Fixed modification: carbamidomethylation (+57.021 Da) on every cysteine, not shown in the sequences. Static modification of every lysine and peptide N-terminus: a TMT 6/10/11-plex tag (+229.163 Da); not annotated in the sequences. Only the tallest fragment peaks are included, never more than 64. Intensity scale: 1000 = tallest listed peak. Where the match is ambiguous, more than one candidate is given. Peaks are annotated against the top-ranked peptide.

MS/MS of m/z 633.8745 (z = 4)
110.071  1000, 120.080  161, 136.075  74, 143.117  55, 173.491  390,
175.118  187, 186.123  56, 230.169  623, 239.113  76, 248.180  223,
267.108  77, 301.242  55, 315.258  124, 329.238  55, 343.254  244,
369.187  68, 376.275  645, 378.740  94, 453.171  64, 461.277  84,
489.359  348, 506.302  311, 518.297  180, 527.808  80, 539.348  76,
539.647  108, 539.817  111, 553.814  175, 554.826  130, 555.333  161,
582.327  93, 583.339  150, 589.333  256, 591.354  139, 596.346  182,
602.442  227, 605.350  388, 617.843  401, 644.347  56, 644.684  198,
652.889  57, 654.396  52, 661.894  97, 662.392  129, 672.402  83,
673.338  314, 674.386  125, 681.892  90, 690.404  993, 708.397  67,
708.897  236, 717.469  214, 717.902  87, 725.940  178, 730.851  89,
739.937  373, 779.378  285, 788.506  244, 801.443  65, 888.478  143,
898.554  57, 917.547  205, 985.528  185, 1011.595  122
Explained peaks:
376.275  y1 +K
489.359  y2 +L
602.442  y3 +L
717.469  y4 +D
788.506  y5 +A
917.547  y6 +E
527.808  y7 2+ +H
662.392  y10 2+ +LGV
329.238  b1 +V
1011.595  b7
506.302  b7 2+
554.826  b8 2+ +P
605.350  b9 2+ +T
661.894  b10 2+ +L
690.404  b11 2+ +G
739.937  b12 2+ +V
582.327  b14 3+ +HE
644.347  b16 3+ +AD
539.348  b3-NH3
596.346  b9-H2O 2+
652.889  b10-H2O 2+
681.892  b11-NH3 2+
301.242  a1
239.113  int. HE-CO
267.108  int. HE
453.171  int. HEAD
110.071  Imm-H
230.169  cleaved tag
Proposed peptides:
1) VRAPMLNPTLGVHEADLLK 99%
Modified residues: only the fixed ones
Matched intensity: 56%
Backbone bonds with an ion: 13 of 18
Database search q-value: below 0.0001
Neutral mass: 2531.469 Da

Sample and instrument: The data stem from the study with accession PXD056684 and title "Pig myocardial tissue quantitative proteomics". The sample derives from Sus scrofa domesticus. Conditions of this sample: strain: Large White; material: myocardial tissue. The protease here was trypsin. The spectra come from Orbitrap Fusion, and fragmentation was by HCD.